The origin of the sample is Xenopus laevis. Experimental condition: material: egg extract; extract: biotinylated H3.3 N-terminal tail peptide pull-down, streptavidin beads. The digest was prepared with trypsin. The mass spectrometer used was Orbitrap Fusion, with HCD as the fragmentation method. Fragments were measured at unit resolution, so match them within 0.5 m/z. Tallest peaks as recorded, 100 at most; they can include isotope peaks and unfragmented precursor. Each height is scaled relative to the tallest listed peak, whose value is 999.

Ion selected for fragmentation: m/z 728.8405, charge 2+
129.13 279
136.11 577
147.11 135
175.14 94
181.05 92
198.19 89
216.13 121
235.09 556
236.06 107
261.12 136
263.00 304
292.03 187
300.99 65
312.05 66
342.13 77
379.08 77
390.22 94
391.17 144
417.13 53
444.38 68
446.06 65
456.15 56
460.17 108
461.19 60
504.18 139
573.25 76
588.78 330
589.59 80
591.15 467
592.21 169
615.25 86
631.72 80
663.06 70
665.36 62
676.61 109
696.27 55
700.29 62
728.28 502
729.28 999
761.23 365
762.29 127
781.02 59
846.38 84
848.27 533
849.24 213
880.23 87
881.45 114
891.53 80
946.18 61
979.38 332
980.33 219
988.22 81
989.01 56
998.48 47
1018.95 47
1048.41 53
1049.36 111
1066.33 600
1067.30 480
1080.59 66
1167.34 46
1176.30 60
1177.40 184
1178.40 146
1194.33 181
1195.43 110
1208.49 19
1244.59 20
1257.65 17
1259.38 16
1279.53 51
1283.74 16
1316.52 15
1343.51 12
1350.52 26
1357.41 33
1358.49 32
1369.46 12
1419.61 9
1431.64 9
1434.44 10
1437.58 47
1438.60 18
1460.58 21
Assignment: VYQSMSGISNENK (prob. 0.99)
Calculated mass: 1455.6664 Da; Precursor mass error: +0.0 ppm; Share of listed intensity explained: 46%; Cleavages seen: 11 of 12; Source protein: TRPM8 channel-associated factor homolog (LOC108711268, A0A1L8GZZ1); Location: 835-847; Protein's organism: Xenopus laevis; Neutral mass: 1455.666 Da; Order not fixed by the main ion series: G7-I8
Peak identities: Y immonium 136.11 | y1 147.11 | a2 235.09 | y2 261.12 | b2 263.00 | y3 390.22 | b3 391.17 | b4-18 460.17 | y4 504.18 | y5 591.15 | b6 696.27 | y7 761.23 | y7+i 762.29 | y8 848.27 | y9 979.38 | y9+i 980.33 | y10-18 1048.41 | b10-18 or y10-17 1049.36 | y10 1066.33 | y11 1194.33 | y11+i 1195.43 | y12 1357.41 | y12+i 1358.49